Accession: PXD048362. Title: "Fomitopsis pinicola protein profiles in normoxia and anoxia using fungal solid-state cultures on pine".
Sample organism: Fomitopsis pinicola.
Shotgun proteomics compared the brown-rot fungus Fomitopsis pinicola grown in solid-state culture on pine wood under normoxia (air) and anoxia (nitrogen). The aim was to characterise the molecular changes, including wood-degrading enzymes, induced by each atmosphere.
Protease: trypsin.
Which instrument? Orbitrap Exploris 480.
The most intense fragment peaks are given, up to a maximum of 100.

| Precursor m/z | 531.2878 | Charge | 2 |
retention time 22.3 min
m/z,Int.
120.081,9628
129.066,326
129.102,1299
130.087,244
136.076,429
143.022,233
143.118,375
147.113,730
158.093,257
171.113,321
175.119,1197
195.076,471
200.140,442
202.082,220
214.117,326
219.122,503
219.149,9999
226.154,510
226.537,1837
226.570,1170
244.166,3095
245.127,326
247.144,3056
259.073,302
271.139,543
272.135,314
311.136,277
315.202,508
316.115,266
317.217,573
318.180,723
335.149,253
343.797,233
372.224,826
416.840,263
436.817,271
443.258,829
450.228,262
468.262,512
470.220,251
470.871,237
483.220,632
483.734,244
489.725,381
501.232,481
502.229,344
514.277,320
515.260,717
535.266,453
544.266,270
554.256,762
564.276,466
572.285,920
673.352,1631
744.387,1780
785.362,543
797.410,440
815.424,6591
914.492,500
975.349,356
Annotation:
y1 +K	147.113
y2 +P	244.166
y3 +A	315.202
y4 +G	372.224
y5 +A	443.258
y7 +TE	673.352
y8 +A	744.387
y9 +A	815.424
y10 +V	914.492
b2 +FV	247.144
b3 +A	318.180
y1-H2O	129.102
y1-NH3	130.087
y2-H2O	226.154
y9-H2O	797.410
a2	219.149
int AG	129.066
int VA-CO	143.118
int VA	171.113
imm(F)	120.081
Suggested sequence: FVAATEAGAPK
Reliability: 90%
PTMs: none
Calculated monoisotopic mass: 1060.5553 Da
Precursor error: +5.4 ppm
Intensity explained: 70%
Cleavages seen: 9 of 10
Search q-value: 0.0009
Protein: Uncharacterized protein (FOMPIDRAFT_1047406, S8EDH0)
Order not fixed by the main ion series: T5-E6